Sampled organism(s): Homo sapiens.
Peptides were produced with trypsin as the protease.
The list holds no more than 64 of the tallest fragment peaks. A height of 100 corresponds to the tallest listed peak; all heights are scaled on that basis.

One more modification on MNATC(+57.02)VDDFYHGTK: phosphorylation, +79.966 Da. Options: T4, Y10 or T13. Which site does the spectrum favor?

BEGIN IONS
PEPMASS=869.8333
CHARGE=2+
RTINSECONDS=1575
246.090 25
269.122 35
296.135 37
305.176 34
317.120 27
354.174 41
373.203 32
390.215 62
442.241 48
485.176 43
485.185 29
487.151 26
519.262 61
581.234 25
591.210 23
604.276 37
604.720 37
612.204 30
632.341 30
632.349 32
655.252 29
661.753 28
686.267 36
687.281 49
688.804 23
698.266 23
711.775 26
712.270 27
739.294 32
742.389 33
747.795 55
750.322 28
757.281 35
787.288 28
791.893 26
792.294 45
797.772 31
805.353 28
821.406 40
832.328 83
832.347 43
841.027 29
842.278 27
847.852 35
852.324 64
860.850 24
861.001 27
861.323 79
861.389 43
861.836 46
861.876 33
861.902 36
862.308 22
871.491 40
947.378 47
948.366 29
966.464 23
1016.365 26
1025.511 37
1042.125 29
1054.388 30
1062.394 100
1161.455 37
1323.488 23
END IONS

The site is Y10: MNATC(+57.02)VDDFY(+79.97)HGTK. The evidence from y3+ at 305.176 and y4+ at 442.241 fits Y10 and not T13. The observation of b7+ at 792.294, y7+ at 947.378 and y8+ at 1062.394 is consistent with Y10 and inconsistent with T4.

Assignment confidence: near certain, 99%
Fragment assignments: 246.09 b2+, 296.14 int HGT, 305.18 y3+, 442.24 y4+, 581.23 y9++, 711.78 y11++, 712.27 y11++ isotope, 792.29 b7+, 832.35 y6+, 861.32 parent-NH3++, 947.38 y7+, 1054.39 b9+, 1062.39 y8+, 1161.46 y9+